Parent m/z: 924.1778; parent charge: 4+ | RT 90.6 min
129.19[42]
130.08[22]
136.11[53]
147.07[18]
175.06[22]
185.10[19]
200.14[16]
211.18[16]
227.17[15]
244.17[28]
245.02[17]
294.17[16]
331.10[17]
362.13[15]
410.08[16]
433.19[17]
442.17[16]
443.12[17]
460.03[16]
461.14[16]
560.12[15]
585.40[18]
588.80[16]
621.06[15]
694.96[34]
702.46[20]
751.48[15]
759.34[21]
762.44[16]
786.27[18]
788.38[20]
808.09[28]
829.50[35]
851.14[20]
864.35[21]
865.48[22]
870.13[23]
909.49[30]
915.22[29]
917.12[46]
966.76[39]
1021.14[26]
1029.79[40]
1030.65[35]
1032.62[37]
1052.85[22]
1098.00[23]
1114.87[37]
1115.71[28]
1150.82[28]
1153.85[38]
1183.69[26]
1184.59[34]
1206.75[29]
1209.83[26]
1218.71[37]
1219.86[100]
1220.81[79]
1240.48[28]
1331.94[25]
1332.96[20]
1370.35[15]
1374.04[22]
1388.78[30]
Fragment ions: 175.06 = y1; 751.48 = y13(2+); 808.09 = y14(2+); 917.12 = y16(2+); 966.76 = y17(2+); 1331.94 = y23(2+); 788.38 = b8; 1032.62 = b10; 1218.71 = b11; 694.96 = b13(2+) or y12(2+); 1153.85 = y20(2+) or b21(2+); 1388.78 = y12 or b13
Interpretation: ATDGSLRSEDWGLNMEVCDIINETEEGPKDTIR 99%
Elemental formula: C153H245N43O59S2
Mass error: -3.1 ppm
Matched intensity: 22%
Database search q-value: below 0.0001
Measured neutral mass: 3692.682 Da

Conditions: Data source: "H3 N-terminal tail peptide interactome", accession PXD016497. Derived from Xenopus laevis. Streptavidin beads carrying biotinylated H3.3 tail peptides incubated with interphase or mitotic egg extracts, washed, on-bead trypsin/LysC digestion, C18 StageTip desalting; RSLCnano nanoLC coupled to an Orbitrap Fusion Tribrid; Sequest HF search (Proteome Discoverer). Recorded for this sample: material: egg extract; extract: biotinylated H3.3 N-terminal tail peptide pull-down, streptavidin beads. Cleavage enzyme: trypsin. For these spectra the fragmentation method was HCD. Fragment m/z values are accurate only to about 0.5.